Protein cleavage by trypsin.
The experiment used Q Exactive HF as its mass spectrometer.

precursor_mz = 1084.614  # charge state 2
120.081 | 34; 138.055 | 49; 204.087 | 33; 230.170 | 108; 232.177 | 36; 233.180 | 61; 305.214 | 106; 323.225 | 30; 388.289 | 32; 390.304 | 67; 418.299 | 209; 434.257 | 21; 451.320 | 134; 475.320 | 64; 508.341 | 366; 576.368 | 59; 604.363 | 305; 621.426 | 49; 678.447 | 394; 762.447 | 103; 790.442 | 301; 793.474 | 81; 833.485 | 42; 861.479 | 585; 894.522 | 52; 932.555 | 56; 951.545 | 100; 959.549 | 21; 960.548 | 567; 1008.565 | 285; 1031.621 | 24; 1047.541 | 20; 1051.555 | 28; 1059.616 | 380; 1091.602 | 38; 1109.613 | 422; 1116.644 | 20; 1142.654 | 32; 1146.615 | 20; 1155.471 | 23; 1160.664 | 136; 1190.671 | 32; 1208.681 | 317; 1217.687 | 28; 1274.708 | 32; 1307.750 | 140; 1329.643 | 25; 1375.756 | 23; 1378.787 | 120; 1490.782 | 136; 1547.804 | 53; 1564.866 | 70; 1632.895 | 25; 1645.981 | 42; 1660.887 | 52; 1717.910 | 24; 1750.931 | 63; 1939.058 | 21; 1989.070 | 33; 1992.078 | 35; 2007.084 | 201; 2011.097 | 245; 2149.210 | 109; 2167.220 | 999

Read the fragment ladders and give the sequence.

The 2+ precursor ion, m/z 1084.614, has neutral mass 2167.213 Da.

y ions: C-terminus first, starting mass water plus a proton (19.018):
y1 451.320: +432.302 = K(+304.21)
y2 508.341: +57.021 = G
y3 621.426: +113.085 = L/I
y4 678.447: +57.021 = G
y5 793.474: +115.027 = D
y6 894.522: +101.048 = T
y7 951.545: +57.023 = G
y8 1008.565: +57.020 = G
y9 1109.613: +101.048 = T
y10 1208.681: +99.068 = V
y11 1307.750: +99.069 = V
y12 1378.787: +71.037 = A
y13 1564.866: +186.079 = W
y ion 1750.931: +186.065 = a gap, perhaps W, or A + D, or E + G
MH+ exceeds the last y ion by 417.29, corresponding to L/I with the terminal +304.21

Stepping through the b ions from the N-terminus, beginning from a proton (1.007):
b1 418.299: +417.292 = L/I with the terminal +304.21
b2 475.320: +57.021 = G
b3 604.363: +129.043 = E
b4 790.442: +186.079 = W
b5 861.479: +71.037 = A
b6 960.548: +99.069 = V
b7 1059.616: +99.068 = V
b8 1160.664: +101.048 = T
b9 1217.687: +57.023 = G
b10 1274.708: +57.021 = G
b11 1375.756: +101.048 = T
b12 1490.782: +115.026 = D
b13 1547.804: +57.022 = G
b14 1660.887: +113.083 = L/I
b15 1717.910: +57.023 = G
Delta (MH+ - H2O - last b): 432.30 = K(+304.21)

The assignment is [+304.2071]-LGEWAVVTGGTDGIGK[+304.2071], and calculation gives its mass as 2167.213 Da. The steps do not tell L from I, so the letters chosen there are not shown by the ladders.

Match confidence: 99%
Peak identities:
- cleaved tag, 305.214
- a1, 390.304
- b1, 418.299
- y1, 451.320
- b2, 475.320
- y2, 508.341
- a3, 576.368
- b3, 604.363
- y3, 621.426
- y4, 678.447
- a4, 762.447
- b4, 790.442
- y5, 793.474
- a5, 833.485
- b5, 861.479
- y6, 894.522
- a6, 932.555
- y7, 951.545
- b6, 960.548
- y8, 1008.565
- a7, 1031.621
- b7, 1059.616
- y9-H2O, 1091.602
- y9, 1109.613
- b8-H2O, 1142.654
- b8, 1160.664
- y10-H2O, 1190.671
- y10, 1208.681
- b9, 1217.687
- b10, 1274.708
- y11, 1307.750
- b11, 1375.756
- y12, 1378.787
- b12, 1490.782
- b13, 1547.804
- y13, 1564.866
- a14, 1632.895
- b14, 1660.887
- b15, 1717.910
- y15, 1750.931